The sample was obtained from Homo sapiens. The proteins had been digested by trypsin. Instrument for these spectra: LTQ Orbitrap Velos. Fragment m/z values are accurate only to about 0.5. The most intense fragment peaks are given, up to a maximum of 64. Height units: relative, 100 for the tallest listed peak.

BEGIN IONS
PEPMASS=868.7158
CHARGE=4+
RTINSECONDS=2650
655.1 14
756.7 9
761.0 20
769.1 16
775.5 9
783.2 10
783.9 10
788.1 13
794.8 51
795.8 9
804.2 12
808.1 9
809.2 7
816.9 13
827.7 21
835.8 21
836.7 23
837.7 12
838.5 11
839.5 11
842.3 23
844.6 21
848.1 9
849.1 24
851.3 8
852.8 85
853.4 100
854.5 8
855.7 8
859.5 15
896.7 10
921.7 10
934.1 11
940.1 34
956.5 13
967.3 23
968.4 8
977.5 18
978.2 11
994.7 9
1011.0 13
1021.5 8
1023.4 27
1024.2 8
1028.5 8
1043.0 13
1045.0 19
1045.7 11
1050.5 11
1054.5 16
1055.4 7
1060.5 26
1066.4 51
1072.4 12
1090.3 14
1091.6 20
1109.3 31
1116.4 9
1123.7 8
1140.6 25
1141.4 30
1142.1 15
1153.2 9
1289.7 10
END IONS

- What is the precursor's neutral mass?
  3470.834 Da; that is (m/z − 1.00728) times 4.

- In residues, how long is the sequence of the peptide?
  30 amino acid residues.

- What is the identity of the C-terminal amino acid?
  Lysine (K).

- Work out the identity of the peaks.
  - y17^2+, 978.2
- y20^2+, 1140.6
- y25^3+, 940.1
- y28^3+, 1066.4
- b11, 1289.7
- b14^2+ or b21^3+, 794.8
- y29^3+ or b29^3+, 1109.3

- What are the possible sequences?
  FQEHIIQAPKPVEAIKRPSPDEPM(ox)TNLELK [0.98]

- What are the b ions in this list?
  b11.

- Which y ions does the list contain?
  y17, y20, y25 and y28.

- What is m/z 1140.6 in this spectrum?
  The signal at m/z 1140.6 is annotated y20^2+: the last 20 residues (PVEAIKRPSPDEPMTNLELK), charge 2+.

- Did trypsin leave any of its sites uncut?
  The number of missed sites is 1: after K16.